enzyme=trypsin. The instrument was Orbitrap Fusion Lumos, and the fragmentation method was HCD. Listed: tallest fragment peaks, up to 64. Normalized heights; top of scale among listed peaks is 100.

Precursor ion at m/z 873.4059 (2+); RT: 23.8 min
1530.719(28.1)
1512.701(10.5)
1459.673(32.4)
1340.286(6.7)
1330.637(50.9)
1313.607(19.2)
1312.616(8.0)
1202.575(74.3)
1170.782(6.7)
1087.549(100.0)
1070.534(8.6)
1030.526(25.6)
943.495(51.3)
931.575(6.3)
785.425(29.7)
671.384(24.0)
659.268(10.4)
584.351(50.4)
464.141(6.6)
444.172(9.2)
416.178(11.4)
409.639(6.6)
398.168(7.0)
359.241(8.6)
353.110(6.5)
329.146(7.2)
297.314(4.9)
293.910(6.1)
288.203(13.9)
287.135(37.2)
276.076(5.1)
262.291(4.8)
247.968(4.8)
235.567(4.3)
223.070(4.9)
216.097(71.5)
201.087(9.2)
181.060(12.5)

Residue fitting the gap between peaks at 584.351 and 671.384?
That is a gap of 87.033, so it matches serine (S) (residue mass 87.032).

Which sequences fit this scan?
SQAEQDGSASNSPQALR (confidence 99%)

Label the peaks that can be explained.
201.087 internal AE, 216.097 b2, 287.135 b3, 288.203 y2, 329.146 internal QAE, 359.241 y3, 398.168 b4-18, 416.178 b4, 444.172 internal AEQD, 584.351 y5, 659.268 b6, 671.384 y6, 785.425 y7, 943.495 y9, 1030.526 y10, 1087.549 y11, 1202.575 y12, 1312.616 y13-18, 1313.607 y13-17, 1330.637 y13, 1459.673 y14, 1512.701 y15-18, 1530.719 y15

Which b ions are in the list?
b2, b3, b4 and b6.